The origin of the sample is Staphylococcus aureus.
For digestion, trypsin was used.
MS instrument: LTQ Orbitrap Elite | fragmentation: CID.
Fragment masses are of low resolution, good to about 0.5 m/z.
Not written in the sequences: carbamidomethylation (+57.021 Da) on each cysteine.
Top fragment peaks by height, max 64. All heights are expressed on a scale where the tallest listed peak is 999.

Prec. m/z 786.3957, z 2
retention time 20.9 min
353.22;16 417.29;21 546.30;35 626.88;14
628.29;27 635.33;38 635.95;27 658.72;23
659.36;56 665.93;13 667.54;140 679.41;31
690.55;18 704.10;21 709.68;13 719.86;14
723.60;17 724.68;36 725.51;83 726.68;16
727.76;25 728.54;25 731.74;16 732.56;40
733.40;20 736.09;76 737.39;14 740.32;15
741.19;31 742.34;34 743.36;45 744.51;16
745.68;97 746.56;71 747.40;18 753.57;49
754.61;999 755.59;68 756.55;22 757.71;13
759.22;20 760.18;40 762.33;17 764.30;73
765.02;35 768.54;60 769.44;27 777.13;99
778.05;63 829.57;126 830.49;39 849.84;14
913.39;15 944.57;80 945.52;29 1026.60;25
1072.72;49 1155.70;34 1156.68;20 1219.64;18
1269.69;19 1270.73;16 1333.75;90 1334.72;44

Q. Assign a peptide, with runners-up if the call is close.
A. THNM[Oxidation]KDGIIELER
How sure: very high

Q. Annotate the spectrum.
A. y11^2+ = 667.54, y7 = 829.57, p-H2O^2+ = 777.13, y11 = 1333.75, b6-H2O = 725.51, y8 = 944.57, y12^2+ = 736.09, y5 = 659.36, y9 = 1072.72, b6 = 743.36, y11 isotope = 1334.72, y7 isotope = 830.49, y4 = 546.30, b10 = 1155.70, y8 isotope = 945.52, b5 = 628.29, b9 = 1026.60, y3 = 417.29, b10 isotope = 1156.68, b6-H2O isotope = 726.68, b6 isotope = 744.51

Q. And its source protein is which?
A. Pyruvate kinase (pyk, Q99TG5), residues 74 to 86.

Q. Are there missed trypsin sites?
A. 1 missed: after K5.

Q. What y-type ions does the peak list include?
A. y3, y4, y5, y7, y8, y9, y11 and y12.

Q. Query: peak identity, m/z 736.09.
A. The ion y12^2+ accounts for m/z 736.09: the last 12 residues (HNMKDGIIELER), charge 2+.